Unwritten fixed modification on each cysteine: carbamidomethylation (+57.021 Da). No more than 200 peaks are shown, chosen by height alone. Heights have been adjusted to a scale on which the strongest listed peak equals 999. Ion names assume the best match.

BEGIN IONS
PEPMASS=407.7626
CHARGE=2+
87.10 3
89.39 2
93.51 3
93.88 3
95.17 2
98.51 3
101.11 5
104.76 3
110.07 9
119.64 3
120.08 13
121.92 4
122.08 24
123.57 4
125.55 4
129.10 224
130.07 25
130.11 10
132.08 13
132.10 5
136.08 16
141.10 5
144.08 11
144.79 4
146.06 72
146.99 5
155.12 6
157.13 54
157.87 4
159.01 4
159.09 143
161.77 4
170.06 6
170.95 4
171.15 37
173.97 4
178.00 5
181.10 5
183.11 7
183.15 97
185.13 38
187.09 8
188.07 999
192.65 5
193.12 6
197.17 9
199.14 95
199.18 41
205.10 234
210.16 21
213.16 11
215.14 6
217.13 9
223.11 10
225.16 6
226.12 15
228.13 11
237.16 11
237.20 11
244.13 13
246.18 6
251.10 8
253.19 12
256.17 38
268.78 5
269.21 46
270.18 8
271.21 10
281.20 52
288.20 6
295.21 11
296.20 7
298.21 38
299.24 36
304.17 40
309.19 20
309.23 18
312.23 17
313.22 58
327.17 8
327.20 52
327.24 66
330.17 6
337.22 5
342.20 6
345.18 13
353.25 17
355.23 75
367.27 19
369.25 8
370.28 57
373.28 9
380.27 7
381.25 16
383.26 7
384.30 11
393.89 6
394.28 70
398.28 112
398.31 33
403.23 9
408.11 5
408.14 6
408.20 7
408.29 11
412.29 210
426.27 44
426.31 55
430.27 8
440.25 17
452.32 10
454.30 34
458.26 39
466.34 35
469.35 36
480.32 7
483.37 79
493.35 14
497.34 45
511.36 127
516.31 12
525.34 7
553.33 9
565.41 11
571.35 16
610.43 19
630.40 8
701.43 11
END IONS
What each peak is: 205.10 y1; 412.29 b4; 159.09 imm W; 511.36 b5; 398.28 int. AKVV; 483.37 a5; 394.28 b4-H2O; 327.24 int. KVV; 313.22 b3; 426.31 int. KVVV; 157.13 a2; 304.17 y2; 298.21 int. VVV; 185.13 b2; 610.43 b6; 493.35 b5-H2O; 384.30 a4; 295.21 b3-H2O; 701.43 y6; 403.23 y3; 630.40 y5; 187.09 y1-H2O; 296.20 b3-NH3; 101.11 imm K
Assignment: IAKVVVW 0.99
Mods: none; Chemical formula: C41H67N9O8; Calculated mass: 813.5113 Da; Bond coverage: 6 of 6; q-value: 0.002; Source protein: Methylcrotonoyl-CoA carboxylase subunit alpha, mitochondrial (mccc-1, O45430); Specificity: one end was not made by the enzyme; Order not shown by the fragments: none

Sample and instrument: This one is from Caenorhabditis elegans. Experimental condition: strain: syp-4::ha(ie29); gfp::cosa-1(meIs8); genotype: HA-tagged SYP-4, GFP-tagged COSA-1; material: meiotic nuclei from germline; time: young adult (48 hours after L1); medium: peptone-enriched nematode growth medium with E. coli OP50; treatment: bait: anti-HA antibody (SYP-4::HA); extract: anti-HA immunoprecipitation, in-gel digestion. Protease: chymotrypsin.